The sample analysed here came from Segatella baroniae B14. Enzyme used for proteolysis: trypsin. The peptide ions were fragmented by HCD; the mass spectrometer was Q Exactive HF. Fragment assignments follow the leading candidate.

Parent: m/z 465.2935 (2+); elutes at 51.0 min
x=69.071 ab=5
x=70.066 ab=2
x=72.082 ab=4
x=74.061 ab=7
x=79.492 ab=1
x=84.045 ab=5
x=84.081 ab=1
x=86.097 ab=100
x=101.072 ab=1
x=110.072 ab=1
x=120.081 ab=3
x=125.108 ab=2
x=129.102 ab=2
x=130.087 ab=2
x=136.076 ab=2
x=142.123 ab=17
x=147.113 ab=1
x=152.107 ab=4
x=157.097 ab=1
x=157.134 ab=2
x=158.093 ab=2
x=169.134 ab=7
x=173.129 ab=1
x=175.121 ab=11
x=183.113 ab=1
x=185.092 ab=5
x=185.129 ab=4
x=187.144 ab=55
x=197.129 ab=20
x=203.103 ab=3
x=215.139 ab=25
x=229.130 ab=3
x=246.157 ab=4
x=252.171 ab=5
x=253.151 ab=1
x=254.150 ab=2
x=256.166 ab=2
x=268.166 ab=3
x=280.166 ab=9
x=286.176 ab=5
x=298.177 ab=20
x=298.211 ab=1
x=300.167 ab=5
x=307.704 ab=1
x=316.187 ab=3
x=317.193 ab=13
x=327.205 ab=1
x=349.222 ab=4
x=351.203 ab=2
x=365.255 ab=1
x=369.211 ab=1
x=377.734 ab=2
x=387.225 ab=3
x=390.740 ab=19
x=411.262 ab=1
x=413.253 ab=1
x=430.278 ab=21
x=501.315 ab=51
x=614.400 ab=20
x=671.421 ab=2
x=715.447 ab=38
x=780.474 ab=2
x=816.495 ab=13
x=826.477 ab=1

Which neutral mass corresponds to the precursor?
M = (m/z − 1.00728) × 2 = 928.572 Da.

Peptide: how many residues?
9 amino acid residues.

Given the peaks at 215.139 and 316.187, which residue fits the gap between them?
The residue matching the gap of 101.048 is threonine (T), residue mass 101.048.

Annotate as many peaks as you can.
175.121 [y1 +R], 246.157 [y2 +A], 317.193 [y3 +A], 430.278 [y4 +I], 501.315 [y5 +A], 614.400 [y6 +L], 307.704 [y6²⁺], 715.447 [y7 +T], 816.495 [y8 +T], 215.139 [b2 +IT], 316.187 [b3 +T], 158.093 [y1-NH3], 229.130 [y2-NH3], 300.167 [y3-NH3], 413.253 [y4-NH3], 349.222 [y7-H2O²⁺], 197.129 [b2-H2O], 298.177 [b3-H2O], 411.262 [b4-H2O], 187.144 [a2], 157.134 [LA-CO internal], 185.092 [TT-H2O internal], 185.129 [LA internal], 203.103 [TT internal], 256.166 [AIA internal], 268.166 [TLA-H2O internal], 286.176 [TLA internal], 298.211 [LAI internal], 327.205 [AIAA internal], 387.225 [TTLA internal], 74.061 [imm. T], 86.097 [imm. L/I]

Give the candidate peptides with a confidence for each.
1. ITTLAIAAR (0.99)